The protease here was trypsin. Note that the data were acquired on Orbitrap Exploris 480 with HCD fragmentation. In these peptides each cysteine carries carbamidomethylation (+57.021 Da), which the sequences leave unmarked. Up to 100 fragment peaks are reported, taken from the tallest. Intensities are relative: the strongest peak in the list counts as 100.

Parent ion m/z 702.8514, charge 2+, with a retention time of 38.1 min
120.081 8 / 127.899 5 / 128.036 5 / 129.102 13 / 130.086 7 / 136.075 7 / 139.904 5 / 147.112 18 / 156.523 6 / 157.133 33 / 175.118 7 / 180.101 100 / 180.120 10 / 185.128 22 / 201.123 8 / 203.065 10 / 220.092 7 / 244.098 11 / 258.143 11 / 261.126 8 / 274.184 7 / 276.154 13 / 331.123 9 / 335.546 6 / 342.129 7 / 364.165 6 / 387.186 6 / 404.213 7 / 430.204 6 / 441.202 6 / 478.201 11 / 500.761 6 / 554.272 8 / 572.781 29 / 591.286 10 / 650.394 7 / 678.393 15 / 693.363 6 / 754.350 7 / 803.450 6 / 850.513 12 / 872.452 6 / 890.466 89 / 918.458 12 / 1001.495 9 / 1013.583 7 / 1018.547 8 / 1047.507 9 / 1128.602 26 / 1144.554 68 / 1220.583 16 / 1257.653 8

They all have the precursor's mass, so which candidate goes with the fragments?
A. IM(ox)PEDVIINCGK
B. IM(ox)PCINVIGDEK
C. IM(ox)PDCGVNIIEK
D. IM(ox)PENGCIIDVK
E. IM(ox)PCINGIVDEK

IM(ox)PEDVIINCGK, labeled A. Count the b and y ions that match: 10 for A, 6 for B, 6 for C, 6 for D and 6 for E.

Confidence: 0.90
Assignments:
1144.55 y10
572.78 y10²⁺
147.11 y1
129.10 y1-H2O
918.46 y8
478.20 y4
591.29 y5
1047.51 y9
261.13 b2
130.09 y1-NH3
342.13 int PED
803.45 y7
364.17 y3